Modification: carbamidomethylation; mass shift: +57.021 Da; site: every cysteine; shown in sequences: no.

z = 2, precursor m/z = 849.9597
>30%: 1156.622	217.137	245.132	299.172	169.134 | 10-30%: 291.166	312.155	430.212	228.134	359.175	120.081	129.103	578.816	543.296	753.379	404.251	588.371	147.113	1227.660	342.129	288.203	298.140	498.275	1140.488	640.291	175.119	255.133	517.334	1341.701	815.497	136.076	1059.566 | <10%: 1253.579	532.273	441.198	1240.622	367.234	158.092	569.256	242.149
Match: IMLNAPEDVQALISGK
Reliability: secure
Could also be: none
Theoretical neutral mass: 1697.9022 Da
Precursor error: +1.6 ppm
Backbone bonds with an ion: 11 of 15
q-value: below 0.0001
From protein: PCI domain-containing protein (LOC127355769, A0A8P4K7M0)
Protein positions: 259-274
Observed mass: 1697.905 Da
Fragment assignments: 147.113 (y1); 291.166 (y3); 404.251 (y4); 517.334 (y5); 588.371 (y6); 815.497 (y8); 1059.566 (y10); 1156.622 (y11); 578.816 (y11^2); 1227.660 (y12); 1341.701 (y13); 245.132 (b2); 543.296 (b5); 129.103 (y1-H2O); 217.137 (a2); 228.134 (internal-LN); 298.140 (internal-APE); 299.172 (internal-LNA); 342.129 (internal-PED); 359.175 (internal-MLN); 430.212 (internal-MLNA); 441.198 (internal-PEDV); 569.256 (internal-PEDVQ); 640.291 (internal-PEDVQA)

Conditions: Taxonomy: Dicentrarchus labrax. Conditions of this sample: material: liver; time: 85 days of feeding. The enzyme used for digestion was trypsin. The mass spectrometer used for acquisition was Q Exactive.